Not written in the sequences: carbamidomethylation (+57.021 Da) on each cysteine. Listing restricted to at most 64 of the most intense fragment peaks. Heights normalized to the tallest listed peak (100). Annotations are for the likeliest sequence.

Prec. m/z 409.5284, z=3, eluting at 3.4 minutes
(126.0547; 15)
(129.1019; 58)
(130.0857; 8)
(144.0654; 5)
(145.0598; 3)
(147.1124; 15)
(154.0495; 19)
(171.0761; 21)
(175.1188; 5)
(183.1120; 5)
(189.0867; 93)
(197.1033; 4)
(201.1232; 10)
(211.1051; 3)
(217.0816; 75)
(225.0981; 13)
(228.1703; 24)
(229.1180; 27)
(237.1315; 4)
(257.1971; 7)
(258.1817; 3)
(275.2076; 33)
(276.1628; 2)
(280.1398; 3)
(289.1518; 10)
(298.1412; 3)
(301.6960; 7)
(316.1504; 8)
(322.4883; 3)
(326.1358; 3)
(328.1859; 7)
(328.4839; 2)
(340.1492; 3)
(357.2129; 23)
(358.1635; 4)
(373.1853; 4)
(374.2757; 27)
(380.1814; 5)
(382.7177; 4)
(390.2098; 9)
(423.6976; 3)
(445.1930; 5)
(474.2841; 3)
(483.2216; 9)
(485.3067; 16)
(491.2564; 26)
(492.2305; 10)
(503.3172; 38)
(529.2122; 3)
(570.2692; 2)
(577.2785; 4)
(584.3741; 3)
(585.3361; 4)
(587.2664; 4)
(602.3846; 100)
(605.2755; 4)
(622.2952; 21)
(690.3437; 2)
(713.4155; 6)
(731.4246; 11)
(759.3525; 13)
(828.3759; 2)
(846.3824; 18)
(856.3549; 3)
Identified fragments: 175.1188 is y1; 276.1628 is y2; 390.2098 is y3; 491.2564 is y4; 622.2952 is y5; 759.3525 is y6; 380.1814 is y6^2+; 846.3824 is y7; 423.6976 is y7^2+; 492.2305 is y8^2+; 328.4839 is y8^3+; 570.2692 is y10^2+; 145.0598 is b2; 605.2755 is b6; 373.1853 is y3-NH3; 828.3759 is y7-H2O; 483.2216 is y8-H2O^2+; 587.2664 is b6-H2O; 577.2785 is a6
Ranking:
- SGVHSHMTNTR (very strong)
PTMs: none; Formula: C48H79N19O17S; Calculated mass: 1225.5622 Da; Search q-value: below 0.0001; Organism: Mus musculus; Measured neutral mass: 1225.563 Da; Stretches of unproven order: none
Likely interfering peptide: SEVEVKK (2+), giving 147.1124 is y1; 217.0816 is b2; 275.2076 is y2; 316.1504 is b3; 374.2757 is y3; 445.1930 is b4; 503.3172 is y4; 602.3846 is y5; 731.4246 is y6

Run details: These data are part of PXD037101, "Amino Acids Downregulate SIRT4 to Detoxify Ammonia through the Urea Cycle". This one is from Mus musculus. Sample conditions: material: liver; extract: carbamyl-lysine peptide immunoenrichment. Enzymatic digestion was performed using trypsin. Instrument: Orbitrap Fusion Lumos, HCD.